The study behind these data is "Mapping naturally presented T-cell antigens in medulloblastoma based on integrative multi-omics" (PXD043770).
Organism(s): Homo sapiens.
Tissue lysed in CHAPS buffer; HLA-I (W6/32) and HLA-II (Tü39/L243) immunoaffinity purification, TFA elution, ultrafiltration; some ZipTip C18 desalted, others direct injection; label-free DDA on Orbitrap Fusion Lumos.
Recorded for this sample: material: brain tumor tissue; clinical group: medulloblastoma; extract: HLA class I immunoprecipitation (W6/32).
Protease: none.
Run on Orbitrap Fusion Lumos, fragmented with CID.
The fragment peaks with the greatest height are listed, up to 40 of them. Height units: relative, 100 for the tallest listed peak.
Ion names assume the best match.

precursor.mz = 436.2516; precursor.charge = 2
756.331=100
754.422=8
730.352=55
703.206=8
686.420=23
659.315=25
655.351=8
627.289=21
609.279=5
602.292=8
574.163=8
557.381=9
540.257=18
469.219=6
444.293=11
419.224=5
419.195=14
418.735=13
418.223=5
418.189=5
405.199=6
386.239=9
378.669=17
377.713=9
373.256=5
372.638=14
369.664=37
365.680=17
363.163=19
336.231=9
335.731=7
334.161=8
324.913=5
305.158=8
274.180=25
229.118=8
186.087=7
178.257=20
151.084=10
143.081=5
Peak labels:
- y(3), 373.256
- y(4), 444.293
- y(5), 557.381
- y(6), 686.420
- b(2), 186.087
- b(6), 655.351
- b(7), 754.422
- b(7)++, 377.713
Proposed peptide: GQELARVV (90%)
Molecular formula: C37H66N12O12
Theoretical neutral mass: 870.4923 Da
Precursor error: -4.2 ppm
Share of listed intensity explained: 13%
Cleavages seen: 6 of 7
From protein: Integrator complex subunit 1 (INTS1, Q8N201)
Precursor neutral mass: 870.489 Da
Residues the ladder does not order: G1-Q2